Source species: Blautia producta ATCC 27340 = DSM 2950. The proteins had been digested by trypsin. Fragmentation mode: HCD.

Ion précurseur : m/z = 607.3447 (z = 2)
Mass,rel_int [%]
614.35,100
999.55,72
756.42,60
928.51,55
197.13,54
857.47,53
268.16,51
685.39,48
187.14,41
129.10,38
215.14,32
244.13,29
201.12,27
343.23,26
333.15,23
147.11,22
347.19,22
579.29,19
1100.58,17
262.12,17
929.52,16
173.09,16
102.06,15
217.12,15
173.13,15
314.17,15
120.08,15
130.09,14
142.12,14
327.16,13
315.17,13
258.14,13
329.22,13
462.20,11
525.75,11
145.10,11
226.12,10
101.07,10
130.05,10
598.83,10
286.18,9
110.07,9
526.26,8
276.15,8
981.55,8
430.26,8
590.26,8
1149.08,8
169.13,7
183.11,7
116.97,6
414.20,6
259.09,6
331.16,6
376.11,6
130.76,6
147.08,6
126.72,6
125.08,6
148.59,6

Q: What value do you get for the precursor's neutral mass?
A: 1212.675 Da, calculated as (m/z − 1.00728) × 2.

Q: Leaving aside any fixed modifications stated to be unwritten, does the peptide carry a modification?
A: No, nothing to report.

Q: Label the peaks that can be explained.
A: y1-H2O (129.10); y1-NH3 (130.09); internal-TA-CO (145.10); y1 (147.11); internal-TA (173.09); a2 (187.14); b2-H2O (197.13); b2 (215.14); internal-TAA-H2O (226.12); internal-TAA (244.13); b3-H2O (268.16); b3 (286.18); internal-AATA (315.17); internal-AAPS (327.16); y3 (343.23); y4 (430.26); precursor-NH3++ (598.83); y6 (614.35); y7 (685.39); y8 (756.42); y9 (857.47); y10 (928.51); y11-H2O (981.55); y11 (999.55); y12 (1100.58)

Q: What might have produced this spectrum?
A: {"ITAATAAPSSPVK": "99%"}

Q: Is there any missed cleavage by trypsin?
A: There are none.

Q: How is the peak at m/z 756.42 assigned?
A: m/z 756.42 is due to y8, that is, the last 8 residues (AAPSSPVK), charge 1+.

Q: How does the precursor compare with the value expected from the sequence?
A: +2.8 ppm, based on a calculated m/z of 607.3430.